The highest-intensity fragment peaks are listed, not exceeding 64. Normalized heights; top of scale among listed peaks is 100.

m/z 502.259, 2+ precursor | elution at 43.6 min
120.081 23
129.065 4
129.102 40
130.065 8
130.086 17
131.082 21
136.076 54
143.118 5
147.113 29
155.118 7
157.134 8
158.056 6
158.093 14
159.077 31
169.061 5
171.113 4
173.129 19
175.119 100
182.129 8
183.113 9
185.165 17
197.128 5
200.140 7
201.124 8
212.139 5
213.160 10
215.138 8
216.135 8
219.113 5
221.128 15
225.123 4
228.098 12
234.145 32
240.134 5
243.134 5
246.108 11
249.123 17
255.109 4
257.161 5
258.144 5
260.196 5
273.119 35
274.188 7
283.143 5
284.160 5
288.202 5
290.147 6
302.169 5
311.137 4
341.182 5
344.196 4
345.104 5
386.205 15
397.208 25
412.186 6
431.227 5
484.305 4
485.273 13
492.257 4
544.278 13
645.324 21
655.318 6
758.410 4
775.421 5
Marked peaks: y1 +K (147.113), y2 +S (234.145), y3 +Y (397.208), y4 +F (544.278), y5 +T (645.324), y6 +I (758.410), b2 +TG (159.077), b3 +S (246.108), y1-H2O (129.102), y1-NH3 (130.086), y2-H2O (216.135), b3-H2O (228.098), b4-H2O (341.182), a2 (131.082), internal GSI-H2O (240.134), internal GSI (258.144), internal SIT-H2O (284.160), internal SIT (302.169), internal TFY (412.186), imm F (120.081), imm Y (136.076)
Rank 1: TGSITFYSK
P(correct): 99%
Modifications: none
Chemical formula: C46H70N10O15
Calculated mass: 1002.5022 Da
Matched intensity: 46%
Bonds covered: 7 of 8
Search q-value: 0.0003
Protein: DUF2225 domain-containing protein (TDE_2274, Q73KE4)
Location: 12-20
Protein's organism: Treponema denticola
Precursor neutral mass: 1002.503 Da
Order not shown by the fragments: T1-G2

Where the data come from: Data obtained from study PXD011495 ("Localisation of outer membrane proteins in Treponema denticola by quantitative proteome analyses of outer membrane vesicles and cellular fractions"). Sample: Treponema denticola ATCC 35405. Experimental condition: strain: ATCC 35405. The proteins underwent trypsin digestion. MS/MS on Q Exactive, fragmentation by HCD.